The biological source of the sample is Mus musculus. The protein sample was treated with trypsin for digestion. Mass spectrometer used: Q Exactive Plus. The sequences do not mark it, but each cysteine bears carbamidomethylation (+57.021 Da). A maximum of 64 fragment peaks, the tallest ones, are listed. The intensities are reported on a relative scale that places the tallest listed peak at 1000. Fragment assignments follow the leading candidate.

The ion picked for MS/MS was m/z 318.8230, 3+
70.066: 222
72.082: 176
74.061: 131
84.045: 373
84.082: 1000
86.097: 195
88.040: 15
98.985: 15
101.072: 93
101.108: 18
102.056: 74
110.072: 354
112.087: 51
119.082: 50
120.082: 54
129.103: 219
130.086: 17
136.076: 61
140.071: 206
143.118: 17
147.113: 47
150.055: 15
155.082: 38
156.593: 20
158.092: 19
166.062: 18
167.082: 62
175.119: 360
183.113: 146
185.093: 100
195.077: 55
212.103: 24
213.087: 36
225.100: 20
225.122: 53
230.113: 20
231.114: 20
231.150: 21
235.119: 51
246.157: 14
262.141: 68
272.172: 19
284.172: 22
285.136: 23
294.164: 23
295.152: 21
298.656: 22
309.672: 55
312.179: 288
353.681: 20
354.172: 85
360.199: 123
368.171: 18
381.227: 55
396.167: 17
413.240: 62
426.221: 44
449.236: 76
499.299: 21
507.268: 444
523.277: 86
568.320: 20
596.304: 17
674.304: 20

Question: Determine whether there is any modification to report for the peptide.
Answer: The answer is no.

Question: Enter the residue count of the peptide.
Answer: Residues: 7.

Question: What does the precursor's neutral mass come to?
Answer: M = (m/z − 1.00728) × 3 = 953.447 Da.

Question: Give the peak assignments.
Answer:
175.119: y(1)
312.179: y(2)
156.593: y(2)^2+
449.236: y(3)
225.122: y(3)^2+
596.304: y(4)
298.656: y(4)^2+
158.092: y(1)-17
295.152: y(2)-17
354.172: y(5)-17^2+
213.087: b(2)-18
102.056: a(1)
74.061: T immonium
84.045: E-18 immonium
101.072: Q immonium
110.072: H immonium
112.087: R-17 immonium
120.082: F immonium

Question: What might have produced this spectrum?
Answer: ETQFHHR
Confidence: 0.95

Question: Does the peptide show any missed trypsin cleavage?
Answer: None.